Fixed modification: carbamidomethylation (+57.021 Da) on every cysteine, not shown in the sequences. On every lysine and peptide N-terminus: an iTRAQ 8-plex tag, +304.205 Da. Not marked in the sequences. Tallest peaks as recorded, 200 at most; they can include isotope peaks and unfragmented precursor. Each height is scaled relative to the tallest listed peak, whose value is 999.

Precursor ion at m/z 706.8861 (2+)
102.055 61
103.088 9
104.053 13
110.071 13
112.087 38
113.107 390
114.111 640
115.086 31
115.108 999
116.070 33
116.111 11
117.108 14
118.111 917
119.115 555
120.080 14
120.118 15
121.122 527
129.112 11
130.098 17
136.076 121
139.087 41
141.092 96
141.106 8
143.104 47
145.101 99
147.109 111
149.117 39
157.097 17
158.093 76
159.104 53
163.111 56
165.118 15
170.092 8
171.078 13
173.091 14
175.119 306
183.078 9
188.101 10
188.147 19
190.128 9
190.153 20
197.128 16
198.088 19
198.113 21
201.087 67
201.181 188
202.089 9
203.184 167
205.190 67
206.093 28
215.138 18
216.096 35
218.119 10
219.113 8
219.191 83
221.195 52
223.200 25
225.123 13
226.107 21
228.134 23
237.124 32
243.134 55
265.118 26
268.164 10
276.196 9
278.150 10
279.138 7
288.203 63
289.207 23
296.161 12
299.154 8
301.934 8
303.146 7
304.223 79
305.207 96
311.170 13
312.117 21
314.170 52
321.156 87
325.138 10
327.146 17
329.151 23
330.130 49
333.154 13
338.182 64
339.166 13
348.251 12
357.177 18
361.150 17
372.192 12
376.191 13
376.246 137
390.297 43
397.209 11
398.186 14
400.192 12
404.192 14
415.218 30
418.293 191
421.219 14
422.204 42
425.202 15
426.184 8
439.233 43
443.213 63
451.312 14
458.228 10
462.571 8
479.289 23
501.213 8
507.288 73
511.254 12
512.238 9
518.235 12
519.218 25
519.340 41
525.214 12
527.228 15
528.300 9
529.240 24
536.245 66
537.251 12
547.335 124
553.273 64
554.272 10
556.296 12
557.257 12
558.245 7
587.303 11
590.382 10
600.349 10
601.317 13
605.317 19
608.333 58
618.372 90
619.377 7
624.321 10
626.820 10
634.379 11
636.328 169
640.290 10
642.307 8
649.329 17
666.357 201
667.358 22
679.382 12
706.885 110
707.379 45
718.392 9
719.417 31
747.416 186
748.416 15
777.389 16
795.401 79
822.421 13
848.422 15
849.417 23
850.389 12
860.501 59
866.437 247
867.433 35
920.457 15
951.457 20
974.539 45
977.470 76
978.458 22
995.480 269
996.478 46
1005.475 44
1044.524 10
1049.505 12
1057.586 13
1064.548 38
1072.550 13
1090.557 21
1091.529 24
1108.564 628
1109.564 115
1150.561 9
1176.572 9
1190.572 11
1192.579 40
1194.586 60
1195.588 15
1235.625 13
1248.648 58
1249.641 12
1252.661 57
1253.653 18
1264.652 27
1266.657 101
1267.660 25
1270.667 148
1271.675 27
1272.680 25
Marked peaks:
175.12  y1 +R
338.18  y2 +Y
439.23  y3 +T
553.27  y4 +N
666.36  y5 +I
795.40  y6 +E
866.44  y7 +A
995.48  y8 +E
418.29  b1 +L
547.34  b2 +E
618.37  b3 +A
747.42  b4 +E
860.50  b5 +I
974.54  b6 +N
158.09  y1-NH3
321.16  y2-NH3
421.22  y3-H2O
422.20  y3-NH3
536.25  y4-NH3
649.33  y5-NH3
777.39  y6-H2O
848.42  y7-H2O
849.42  y7-NH3
425.20  y7-NH3²⁺
977.47  y8-H2O
978.46  y8-NH3
1057.59  b7-H2O
390.30  a1
519.34  a2
590.38  a3
706.89  precursor²⁺
296.16  int. AEI-H2O
312.12  int. EAE-H2O
314.17  int. AEI
330.13  int. EAE
339.17  int. EIN-H2O
357.18  int. EIN
443.21  int. EAEI
102.06  imm. E
112.09  imm. R-NH3
129.11  imm. R
136.08  imm. Y
113.11  reporter
114.11  reporter
115.11  reporter
116.11  reporter
117.11  reporter
118.11  reporter
119.12  reporter
120.12  reporter
121.12  reporter
537.25  y4-NH3 13C
554.27  y4 13C
619.38  b3 13C
667.36  y5 13C
748.42  b4 13C
867.43  y7 13C
996.48  y8 13C
Assignment: LEAEINTYR [very strong]
PTMs: only the fixed ones
Elemental formula: C55[13C]7H101N16[15N]O20
Error: -2.7 ppm
Measured neutral mass: 1411.758 Da
Order taken from the database: none

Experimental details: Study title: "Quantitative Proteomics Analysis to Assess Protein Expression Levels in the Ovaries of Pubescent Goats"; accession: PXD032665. Source organism: Capra hircus. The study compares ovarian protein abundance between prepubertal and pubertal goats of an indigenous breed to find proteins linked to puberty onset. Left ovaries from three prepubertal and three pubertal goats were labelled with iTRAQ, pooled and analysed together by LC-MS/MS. Experimental condition: strain: Anhui white goat; material: ovary; itraq mix: prepubertal and pubertal ovaries. The protease here was trypsin. The instrument used was Q Exactive HF.